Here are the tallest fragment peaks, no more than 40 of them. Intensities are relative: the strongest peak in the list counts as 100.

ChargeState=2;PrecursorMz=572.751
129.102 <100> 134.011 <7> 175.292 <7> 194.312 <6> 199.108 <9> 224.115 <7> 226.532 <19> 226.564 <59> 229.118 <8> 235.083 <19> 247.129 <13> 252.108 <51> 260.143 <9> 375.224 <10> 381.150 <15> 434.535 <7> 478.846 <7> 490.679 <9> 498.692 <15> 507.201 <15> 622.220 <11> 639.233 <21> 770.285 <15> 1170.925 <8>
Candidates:
1. NHEEEMKDL (99%)
PTMs: none
Chemical formula: C46H73N13O19S
Theoretical neutral mass: 1143.4866 Da
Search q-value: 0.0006
Taxon: Homo sapiens
Peak assignments:
129.102 <100> [n/a] 134.011 <7> [n/a] 175.292 <7> [n/a] 194.312 <6> [n/a] 199.108 <9> [n/a] 224.115 <7> [a2] 226.532 <19> [n/a] 226.564 <59> [n/a] 229.118 <8> [y2-18] 235.083 <19> [b2-17] 247.129 <13> [y2] 252.108 <51> [b2] 260.143 <9> [internal-MK] 375.224 <10> [y3] 381.150 <15> [b3] 434.535 <7> [n/a] 478.846 <7> [n/a] 490.679 <9> [n/a] 498.692 <15> [b8-17^2] 507.201 <15> [b8^2] 622.220 <11> [n/a] 639.233 <21> [b5] 770.285 <15> [b6] 1170.925 <8> [n/a]

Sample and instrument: Species: Fervidobacterium changbaicum. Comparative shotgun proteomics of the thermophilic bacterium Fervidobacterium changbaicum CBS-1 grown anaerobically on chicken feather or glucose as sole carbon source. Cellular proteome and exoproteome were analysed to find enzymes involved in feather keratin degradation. Conditions of this sample: strain: CBS-1; genome: CP026721. The proteins were cleaved with trypsin. Instrument | Orbitrap Exploris 480.